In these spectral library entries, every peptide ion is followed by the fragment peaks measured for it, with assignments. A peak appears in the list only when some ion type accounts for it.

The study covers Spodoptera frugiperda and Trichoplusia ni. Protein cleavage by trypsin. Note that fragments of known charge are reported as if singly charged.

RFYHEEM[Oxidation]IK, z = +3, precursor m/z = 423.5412
120.08 (16) <imm F>
129.10 (39) <y1-H2O>
130.09 (21) <y1-NH3>
136.07 (15) <imm Y>
147.11 (29) <y1>
367.17 (25) <b5 2+>
439.24 (32) <a3>
467.24 (100) <b3>
505.21 (21) <b7 2+>
601.31 (23) <y5-CH4SO>
604.30 (24) <b4>
862.39 (99) <b6>
Match confidence: almost certain

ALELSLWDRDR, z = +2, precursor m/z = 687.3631
157.13 (3) <a2>
175.12 (5) <y1>
185.13 (3) <b2>
314.17 (3) <b3>
428.23 (2) <y3-H2O>
446.25 (2) <y3>
678.36 (2) <precursor-H2O 2+>
678.85 (2) <precursor-NH3 2+>
730.33 (2) <y5-NH3>
843.42 (1) <y6-NH3>
930.44 (5) <y7-NH3>
1043.54 (3) <y8-NH3>
1060.55 (6) <y8>
1172.57 (3) <y9-NH3>
1189.60 (3) <y9>
1199.61 (7) <b10>
1373.72 (100) <precursor>
Match confidence: almost certain